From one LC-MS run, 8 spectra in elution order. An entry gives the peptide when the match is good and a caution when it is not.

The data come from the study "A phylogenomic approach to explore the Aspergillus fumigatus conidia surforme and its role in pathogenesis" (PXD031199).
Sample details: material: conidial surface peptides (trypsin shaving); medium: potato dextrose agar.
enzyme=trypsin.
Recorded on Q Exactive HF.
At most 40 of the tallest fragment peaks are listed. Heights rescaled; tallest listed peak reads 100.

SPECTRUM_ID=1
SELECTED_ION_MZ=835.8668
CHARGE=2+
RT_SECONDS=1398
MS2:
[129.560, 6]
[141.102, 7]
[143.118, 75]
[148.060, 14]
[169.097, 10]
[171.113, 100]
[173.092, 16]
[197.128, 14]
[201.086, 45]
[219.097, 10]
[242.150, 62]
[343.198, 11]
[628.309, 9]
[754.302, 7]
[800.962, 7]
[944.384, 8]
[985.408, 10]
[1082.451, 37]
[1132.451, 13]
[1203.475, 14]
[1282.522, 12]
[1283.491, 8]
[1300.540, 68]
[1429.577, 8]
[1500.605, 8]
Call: AVAEPASTRD(-h2o)GAGDGDAE
Match confidence: very weak
Close rivals: AVAEPASTRDGAGDGD(-h2o)AE (very weak); AVAEPASTRDGAGD(-h2o)GDAE (very weak)
Localization is not certain.
Ion assignments for the leading candidate: 171.11 (b2); 143.12 (a2); 1300.54 (y14); 242.15 (b3); 201.09 (y2-H2O); 1203.48 (y13); 148.06 (y1); 1132.45 (y12); 1282.52 (y14-H2O); 169.10 (internal PA); 219.10 (y2); 944.38 (y10); 1283.49 (y14-NH3); 1429.58 (y15); 1500.61 (y16); 141.10 (internal PA-CO)

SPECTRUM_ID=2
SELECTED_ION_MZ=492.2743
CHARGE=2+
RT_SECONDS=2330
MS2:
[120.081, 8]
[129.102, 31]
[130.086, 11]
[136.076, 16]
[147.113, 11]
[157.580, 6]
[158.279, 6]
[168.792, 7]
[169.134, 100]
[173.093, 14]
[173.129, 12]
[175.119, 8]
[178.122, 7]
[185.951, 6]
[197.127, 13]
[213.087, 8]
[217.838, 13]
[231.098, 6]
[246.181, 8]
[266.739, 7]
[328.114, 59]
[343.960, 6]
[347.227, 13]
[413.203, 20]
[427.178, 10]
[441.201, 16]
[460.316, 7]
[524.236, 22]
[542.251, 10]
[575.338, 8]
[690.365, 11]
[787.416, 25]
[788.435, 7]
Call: PVPDDITVK
Match confidence: very strong
Modifications: none
Theoretical neutral mass: 982.5335 Da
Precursor error: +0.5 ppm
Bonds covered: 7 of 8
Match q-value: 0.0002
Ion assignments: 169.13 (a2); 328.11 (internal PDD); 129.10 (y1-H2O); 787.42 (y7); 524.24 (b5); 197.13 (b2); 347.23 (y3); 130.09 (y1-NH3); 690.37 (y6); 147.11 (y1); 427.18 (internal VPDD); 246.18 (y2); 575.34 (y5); 213.09 (internal PD); 460.32 (y4)

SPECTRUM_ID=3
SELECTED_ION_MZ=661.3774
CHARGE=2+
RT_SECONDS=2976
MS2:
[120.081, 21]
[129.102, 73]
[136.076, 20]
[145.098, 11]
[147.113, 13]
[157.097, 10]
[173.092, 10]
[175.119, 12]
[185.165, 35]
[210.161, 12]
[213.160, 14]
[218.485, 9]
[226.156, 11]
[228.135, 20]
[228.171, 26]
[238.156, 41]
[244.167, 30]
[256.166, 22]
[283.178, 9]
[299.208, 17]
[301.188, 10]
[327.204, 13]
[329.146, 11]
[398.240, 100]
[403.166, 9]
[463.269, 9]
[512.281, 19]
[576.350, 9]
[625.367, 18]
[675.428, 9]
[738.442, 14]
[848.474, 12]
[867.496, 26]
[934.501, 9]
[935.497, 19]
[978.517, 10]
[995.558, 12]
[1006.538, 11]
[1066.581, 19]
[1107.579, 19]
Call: (fo)-KVAQEIINPGPK
Match confidence: strong
Close rivals: K(fo)VAQEIINPGPK (very weak)
Localization is not certain.
Modifications: formylation on the N-terminus
Theoretical neutral mass: 1320.7402 Da
Precursor error: +0.1 ppm
Bonds covered: 10 of 11
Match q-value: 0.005
Protein: Uncharacterized protein (AFUA_1G13670, E9R0F1)
Position in protein: 66-77
Ion assignments for the leading candidate: 398.24 (y4); 129.10 (a1); 238.16 (b2-H2O); 244.17 (y2); 867.50 (y8); 228.17 (a2); 256.17 (b2); 228.14 (internal IN); 512.28 (y5); 625.37 (y6); 299.21 (a3); 147.11 (y1); 327.20 (b3); 995.56 (y9); 329.15 (internal AQE); 226.16 (y2-H2O); 157.10 (b1); 301.19 (y3); 283.18 (y3-H2O)

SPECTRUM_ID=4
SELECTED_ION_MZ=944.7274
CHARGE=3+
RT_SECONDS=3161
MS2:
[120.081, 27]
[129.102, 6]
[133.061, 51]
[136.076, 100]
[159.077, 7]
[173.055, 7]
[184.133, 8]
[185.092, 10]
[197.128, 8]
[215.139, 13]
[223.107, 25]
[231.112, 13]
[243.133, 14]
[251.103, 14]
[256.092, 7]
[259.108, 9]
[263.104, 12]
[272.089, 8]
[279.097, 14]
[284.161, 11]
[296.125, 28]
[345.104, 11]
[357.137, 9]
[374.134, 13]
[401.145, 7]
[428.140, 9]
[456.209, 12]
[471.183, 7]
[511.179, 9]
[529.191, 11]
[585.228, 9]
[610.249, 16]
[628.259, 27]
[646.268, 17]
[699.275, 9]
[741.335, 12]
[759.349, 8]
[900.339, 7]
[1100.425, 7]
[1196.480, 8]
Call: GDGDTTVIGGPSGNDGGNSAEIEFDSSYN
Match confidence: weak
Ion assignments: 136.08 (Imm-Y); 133.06 (y1); 296.13 (y2); 628.26 (b7-H2O); 120.08 (Imm-F); 223.11 (internal SY-CO); 646.27 (b7); 251.10 (internal SY); 279.10 (y2-NH3); 243.13 (internal EI); 215.14 (internal EI-CO); 741.34 (b8-H2O); 263.10 (internal FD); 345.10 (b4); 529.19 (b6-H2O); 185.09 (internal PS); 428.14 (b5-H2O); 759.35 (b8); 471.18 (internal PSGND); 173.06 (b2); 159.08 (internal SA)

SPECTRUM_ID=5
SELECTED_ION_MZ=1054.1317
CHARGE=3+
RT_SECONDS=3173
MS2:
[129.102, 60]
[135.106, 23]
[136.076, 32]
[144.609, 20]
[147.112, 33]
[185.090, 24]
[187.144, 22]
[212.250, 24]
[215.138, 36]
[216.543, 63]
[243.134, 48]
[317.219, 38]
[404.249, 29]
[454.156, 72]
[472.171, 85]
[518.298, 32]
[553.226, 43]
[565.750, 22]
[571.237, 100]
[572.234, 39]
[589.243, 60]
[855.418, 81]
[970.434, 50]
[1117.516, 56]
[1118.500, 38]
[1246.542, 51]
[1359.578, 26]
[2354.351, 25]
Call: DGDTTVIGGPSGNDGGNSAEIEFDSSYNSAVK
Match confidence: strong
Modifications: none
Theoretical neutral mass: 3159.3752 Da
Precursor error: -0.6 ppm
Bonds covered: 9 of 31
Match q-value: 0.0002
Protein: GPI anchored protein, putative (AFUA_4G09600, Q4WPK6)
Position in protein: 211-242
Ion assignments: 571.24 (b6-H2O); 472.17 (b5-H2O); 855.42 (y8); 589.24 (b6); 129.10 (y1-H2O); 1117.52 (y10); 1246.54 (y11); 970.43 (y9); 243.13 (internal EI); 317.22 (y3); 215.14 (internal EI-CO); 147.11 (y1); 136.08 (Imm-Y); 518.30 (y5); 404.25 (y4); 185.09 (internal PS)

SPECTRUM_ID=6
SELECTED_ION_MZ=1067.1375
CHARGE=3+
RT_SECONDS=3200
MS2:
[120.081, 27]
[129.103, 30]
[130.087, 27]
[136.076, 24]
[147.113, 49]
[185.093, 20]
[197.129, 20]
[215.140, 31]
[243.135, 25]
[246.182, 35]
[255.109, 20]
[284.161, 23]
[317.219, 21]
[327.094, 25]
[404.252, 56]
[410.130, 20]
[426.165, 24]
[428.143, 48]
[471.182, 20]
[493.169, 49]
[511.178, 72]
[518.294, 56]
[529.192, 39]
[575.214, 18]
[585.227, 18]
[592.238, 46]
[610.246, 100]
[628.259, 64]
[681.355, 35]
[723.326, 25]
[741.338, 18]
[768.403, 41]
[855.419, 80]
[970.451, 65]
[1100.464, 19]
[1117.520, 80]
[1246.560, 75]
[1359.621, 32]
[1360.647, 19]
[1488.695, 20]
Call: GD(-h2o)GDTTVIGGPSGNDGGNSAEIEFDSSYNSAVK
Match confidence: weak
Close rivals: GDGD(-h2o)TTVIGGPSGNDGGNSAEIEFDSSYNSAVK (weak); GDGDT(-h2o)TVIGGPSGNDGGNSAEIEFDSSYNSAVK (very weak)
Localization is not certain.
Protein: GPI anchored protein, putative (AFUA_4G09600, Q4WPK6)
Position in protein: 210-242
Ion assignments for the leading candidate: 610.25 (b7-H2O); 1117.52 (y10); 855.42 (y8); 1246.56 (y11); 511.18 (b6-H2O); 970.45 (y9); 628.26 (b7); 404.25 (y4); 518.29 (y5); 147.11 (y1); 428.14 (b5); 529.19 (b6); 246.18 (y2); 681.36 (y6); 215.14 (internal EI-CO); 129.10 (y1-H2O); 120.08 (Imm-F); 130.09 (y1-NH3); 723.33 (b8-H2O); 243.14 (internal EI); 327.09 (b4); 136.08 (Imm-Y); 317.22 (y3); 185.09 (internal PS); 471.18 (internal PSGND); 1488.70 (y13); 410.13 (b5-H2O); 741.34 (b8)

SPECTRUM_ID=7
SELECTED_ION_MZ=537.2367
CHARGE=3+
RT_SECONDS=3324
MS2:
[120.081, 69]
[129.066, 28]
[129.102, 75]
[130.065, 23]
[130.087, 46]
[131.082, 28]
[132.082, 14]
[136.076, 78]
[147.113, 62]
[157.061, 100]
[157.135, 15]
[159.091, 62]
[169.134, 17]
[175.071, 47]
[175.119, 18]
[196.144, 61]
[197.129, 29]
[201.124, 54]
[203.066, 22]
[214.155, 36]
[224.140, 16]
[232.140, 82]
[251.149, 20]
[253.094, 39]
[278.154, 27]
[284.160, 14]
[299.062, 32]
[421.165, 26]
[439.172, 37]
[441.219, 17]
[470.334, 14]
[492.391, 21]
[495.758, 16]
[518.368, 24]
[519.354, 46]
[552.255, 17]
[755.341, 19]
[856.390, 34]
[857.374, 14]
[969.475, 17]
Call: SDWDHLTGQEYMK
Match confidence: very strong
Modifications: none
Theoretical neutral mass: 1608.6879 Da
Precursor error: +0.3 ppm
Bonds covered: 7 of 12
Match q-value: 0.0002
Protein: Laccase abr2 (abr2, E9RBR0)
Position in protein: 172-184
Ion assignments: 136.08 (Imm-Y); 129.10 (y1-H2O); 147.11 (y1); 159.09 (Imm-W); 175.07 (a2); 130.09 (y1-NH3); 439.17 (internal WDH); 856.39 (y7); 278.15 (y2); 203.07 (b2); 755.34 (y6); 969.48 (y8); 552.26 (y4-H2O); 441.22 (y3)

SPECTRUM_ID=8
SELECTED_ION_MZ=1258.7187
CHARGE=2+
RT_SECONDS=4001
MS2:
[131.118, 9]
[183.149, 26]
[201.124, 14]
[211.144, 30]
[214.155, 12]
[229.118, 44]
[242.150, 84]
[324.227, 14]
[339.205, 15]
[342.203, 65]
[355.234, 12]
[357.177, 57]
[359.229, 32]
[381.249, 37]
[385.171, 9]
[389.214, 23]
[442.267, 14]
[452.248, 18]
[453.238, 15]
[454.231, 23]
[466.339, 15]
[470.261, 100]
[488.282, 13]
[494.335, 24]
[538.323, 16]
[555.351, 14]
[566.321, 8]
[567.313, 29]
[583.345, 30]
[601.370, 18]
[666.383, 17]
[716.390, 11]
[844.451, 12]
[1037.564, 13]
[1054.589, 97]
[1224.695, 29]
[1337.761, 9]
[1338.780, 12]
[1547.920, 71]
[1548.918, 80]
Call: ILNELVRQNPRLMSGSFSLLVK isolated at M+2
Match confidence: weak
Ion assignments: 470.26 (b4); 583.35 (b5); 452.25 (b4-H2O); 453.24 (b4-NH3); 442.27 (a4); 555.35 (a5); 1337.76 (y12); 566.32 (b5-NH3)